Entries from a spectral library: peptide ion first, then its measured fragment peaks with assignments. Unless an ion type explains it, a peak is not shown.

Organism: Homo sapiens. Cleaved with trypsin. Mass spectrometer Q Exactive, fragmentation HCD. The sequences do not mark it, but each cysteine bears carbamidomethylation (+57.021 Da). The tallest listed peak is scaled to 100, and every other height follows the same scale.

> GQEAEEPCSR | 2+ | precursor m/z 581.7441
519.233 <100>(y4) 977.397 <78>(y8) 848.354 <71>(y7)
186.087 <62>(b2) 777.317 <55>(y6) 648.275 <48>(y5)
169.061 <36>(b2-NH3) 315.129 <20>(b3) 175.119 <20>(y1)
959.386 <12>(y8-H2O) 502.206 <12>(y4-NH3) 298.103 <11>(b3-NH3)
241.082 <11>(internal-EE-H2O) 312.119 <11>(internal-EAE-H2O) 201.087 <10>(internal-EA)
102.055 <9>(imm E) 369.140 <8>(b4-NH3) 759.307 <7>(y6-H2O)
630.263 <7>(y5-H2O) 158.092 <6>(a2) 173.092 <5>(internal-EA-CO)
183.076 <5>(internal-EA-H2O) 262.150 <5>(y2) 259.091 <4>(internal-EE)
544.225 <4>(y9-H2O++) 297.119 <3>(b3-H2O) 258.107 <3>(internal-QE)
386.166 <2>(b4) 422.181 <2>(y3) 101.071 <2>(imm Q)
330.127 <2>(internal-EAE) 830.347 <2>(y7-H2O) 112.087 <2>(imm R-NH3)
258.091 <1>(internal-PC) 760.298 <1>(y6-NH3) 240.098 <1>(internal-QE-H2O)
515.209 <1>(b5) 231.098 <1>(internal-EE-CO) 227.102 <1>(internal-EP)
Confidence in the match: 99%

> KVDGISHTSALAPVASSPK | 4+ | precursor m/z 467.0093
489.266 <100>(y5) 498.758 <79>(b10++) 343.197 <64>(b3)
489.753 <61>(b10-H2O++) 244.165 <56>(y2) 588.334 <48>(y6)
555.300 <48>(b11++) 590.819 <44>(b12++) 685.387 <41>(y7)
169.133 <38>(internal-PV-CO) 129.102 <36>(y1-H2O) 454.234 <26>(b9-H2O++)
463.239 <23>(b9++) 418.229 <19>(y4) 331.197 <18>(y3)
197.128 <12>(internal-PV) 996.510 <11>(b10) 419.724 <11>(b8++)
226.155 <10>(y2-H2O) 147.113 <10>(y1) 110.072 <9>(imm H)
581.813 <8>(b12-H2O++) 471.256 <8>(y5-H2O) 546.296 <8>(b11-H2O++)
268.165 <6>(internal-APV) 737.395 <6>(b7) 400.218 <4>(b4)
130.086 <4>(y1-NH3) 369.200 <4>(b7++) 978.500 <3>(b10-H2O)
313.187 <3>(y3-H2O) 382.207 <3>(b4-H2O) 185.128 <3>(internal-AL)
157.133 <3>(internal-AL-CO) 410.719 <3>(b8-H2O++) 143.118 <3>(internal-GI-CO)
171.112 <3>(internal-GI) 513.303 <3>(b5) 1180.627 <3>(b12)
228.171 <3>(b2) 838.439 <3>(b8) 185.092 <3>(internal-SP)
101.108 <3>(a1) 334.192 <3>(y7-H2O++) 169.097 <2>(internal-AP)
570.323 <2>(y6-H2O) 667.374 <2>(y7-H2O) 756.424 <2>(y8)
600.333 <2>(b6) 639.346 <1>(b13++) 141.102 <1>(internal-AP-CO)
1109.591 <1>(b11)
Confidence in the match: 99%

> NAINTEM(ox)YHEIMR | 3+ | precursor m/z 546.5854
158.092 <100>(a2) 186.087 <69>(b2) 685.343 <51>(y5)
848.407 <43>(y6) 670.291 <39>(y10++) 548.285 <35>(y4)
175.119 <34>(y1) 931.443 <32>(y7-CH4SO) 638.291 <31>(y10-CH4SO++)
661.780 <28>(y10-NH3++) 613.270 <25>(y9++) 299.171 <25>(b3)
419.243 <19>(y3) 995.442 <18>(y7) 1060.486 <17>(y8-CH4SO)
661.284 <17>(y10-H2O++) 110.071 <17>(imm H) 136.075 <16>(imm Y)
306.159 <15>(y2) 581.270 <14>(y9-CH4SO++) 726.831 <14>(y11++)
562.746 <13>(y8++) 694.834 <13>(y11-CH4SO++) 1124.486 <12>(y8)
498.225 <12>(y7++) 553.741 <11>(y8-H2O++) 1225.533 <10>(y9)
466.227 <10>(y7-CH4SO++) 102.055 <10>(imm E) 1161.527 <9>(y9-CH4SO)
530.746 <8>(y8-CH4SO++) 343.178 <7>(y5++) 282.144 <7>(b3-NH3)
604.264 <6>(y9-H2O++) 718.320 <6>(y11-NH3++) 424.707 <5>(y6++)
169.060 <5>(b2-NH3) 281.160 <5>(b3-H2O)
Confidence in the match: 99%